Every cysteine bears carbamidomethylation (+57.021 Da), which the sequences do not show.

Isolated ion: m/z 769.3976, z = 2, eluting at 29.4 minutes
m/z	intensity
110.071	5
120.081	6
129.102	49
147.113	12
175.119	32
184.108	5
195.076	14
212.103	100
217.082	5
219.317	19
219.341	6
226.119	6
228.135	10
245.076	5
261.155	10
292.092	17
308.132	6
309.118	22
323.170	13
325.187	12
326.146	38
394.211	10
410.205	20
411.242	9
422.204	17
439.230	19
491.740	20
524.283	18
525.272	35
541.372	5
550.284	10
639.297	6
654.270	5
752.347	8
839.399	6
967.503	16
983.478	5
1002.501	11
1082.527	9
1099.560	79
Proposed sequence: NPNLPPETVDSLKN (0.90)
Modified residues: none
Molecular formula: C66H108N18O24
Theoretical neutral mass: 1536.7784 Da
Protein match: Apolipoprotein D (APOD, P05090)
Neutral mass: 1536.781 Da
Explained peaks: 184.11 -> a2, 195.08 -> b2-NH3, 212.10 -> b2, 228.14 -> int(NL), 261.16 -> y2, 308.13 -> b3-H2O, 309.12 -> b3-NH3, 325.19 -> int(PNL), 326.15 -> b3, 422.20 -> b4-NH3, 439.23 -> b4, 550.28 -> y10^2+, 639.30 -> int(PPETVD), 1002.50 -> y9, 1082.53 -> y10-NH3, 1099.56 -> y10

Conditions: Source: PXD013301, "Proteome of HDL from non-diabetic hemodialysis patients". The sample was taken from Homo sapiens. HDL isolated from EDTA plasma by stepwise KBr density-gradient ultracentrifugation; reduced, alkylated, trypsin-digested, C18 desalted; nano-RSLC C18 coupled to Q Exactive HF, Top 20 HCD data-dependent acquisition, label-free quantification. Experimental condition: material: HDL from plasma; clinical group: hemodialysis, non-diabetic. Protease: trypsin.